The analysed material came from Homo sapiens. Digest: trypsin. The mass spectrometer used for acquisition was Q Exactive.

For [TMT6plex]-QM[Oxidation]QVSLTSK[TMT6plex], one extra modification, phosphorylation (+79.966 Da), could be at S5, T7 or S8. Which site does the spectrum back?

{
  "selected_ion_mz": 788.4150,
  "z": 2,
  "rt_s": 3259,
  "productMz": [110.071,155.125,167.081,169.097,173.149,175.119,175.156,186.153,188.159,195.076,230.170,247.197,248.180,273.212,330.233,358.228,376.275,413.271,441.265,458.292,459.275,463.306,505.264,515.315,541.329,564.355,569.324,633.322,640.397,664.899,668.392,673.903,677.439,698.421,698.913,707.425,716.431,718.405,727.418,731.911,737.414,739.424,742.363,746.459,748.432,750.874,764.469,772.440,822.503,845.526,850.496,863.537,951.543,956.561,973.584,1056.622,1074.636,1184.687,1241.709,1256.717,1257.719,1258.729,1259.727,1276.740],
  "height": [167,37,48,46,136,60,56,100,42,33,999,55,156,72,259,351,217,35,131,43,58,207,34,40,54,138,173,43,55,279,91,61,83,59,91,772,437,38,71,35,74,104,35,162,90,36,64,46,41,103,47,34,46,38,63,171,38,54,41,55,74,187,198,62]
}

site: S5 | peptide: [TMT6plex]-QM[Oxidation]QVS[Phospho]LTSK[TMT6plex]. ion(s): y3 at 564.355 and y4 at 677.439 | fits: S5 | does not fit: T7. Agreement with y2 at 463.306, y3 at 564.355 and y4 at 677.439 is found for S5 but not for S8.

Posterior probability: 99%
Annotated peaks:
230.170: whole tag
330.233: a1
358.228: b1
376.275: y1
441.265: b2-CH4SO
463.306: y2
505.264: b2
564.355: y3
569.324: b3-CH4SO
633.322: b3
668.392: b4-CH4SO
677.439: y4
739.424: precursor-H3PO4++
746.459: y5-H3PO4
845.526: y6-H3PO4
973.584: y7-H3PO4